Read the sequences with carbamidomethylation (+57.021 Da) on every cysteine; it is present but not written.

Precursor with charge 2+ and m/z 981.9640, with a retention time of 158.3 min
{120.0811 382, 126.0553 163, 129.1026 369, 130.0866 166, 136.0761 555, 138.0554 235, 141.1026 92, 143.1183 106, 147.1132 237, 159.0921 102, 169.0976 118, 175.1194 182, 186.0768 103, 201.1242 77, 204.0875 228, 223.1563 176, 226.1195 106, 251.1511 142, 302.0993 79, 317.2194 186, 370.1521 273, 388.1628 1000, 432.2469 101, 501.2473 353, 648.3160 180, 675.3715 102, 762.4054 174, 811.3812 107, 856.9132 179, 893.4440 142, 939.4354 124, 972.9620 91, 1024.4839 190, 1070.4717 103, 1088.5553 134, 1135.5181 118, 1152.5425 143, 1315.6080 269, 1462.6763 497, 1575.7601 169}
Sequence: SYHIFYQMMSGSVN[Deamidated]GLK
P(correct): 99%
PTMs: deamidation on N14
Molecular formula: C88H131N21O26S2
Calculated mass: 1961.9016 Da
Share of listed intensity explained: 79%
Backbone bonds with an ion: 12 of 16
Measured neutral mass: 1961.913 Da
Marked peaks:
120.0811: immonium F
129.1026: y1-H2O
130.0866: y1-NH3
136.0761: immonium Y
147.1132: y1
223.1563: internal HI-CO
251.1511: internal HI
317.2194: y3
370.1521: b3-H2O
388.1628: b3
432.2469: y4
501.2473: b4
648.3160: b5
675.3715: y7
762.4054: y8
811.3812: b6
856.9132: y15 2+
893.4440: y9
939.4354: b7
972.9620: p-H2O 2+
1024.4839: y10
1070.4717: b8
1135.5181: y11-NH3
1152.5425: y11
1315.6080: y12
1462.6763: y13
1575.7601: y14

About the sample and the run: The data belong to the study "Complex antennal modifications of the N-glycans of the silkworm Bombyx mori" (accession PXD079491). Taxonomy: Bombyx mori. Digestion of the proteins employed trypsin. Instrument: Q Exactive HF; fragmentation: HCD.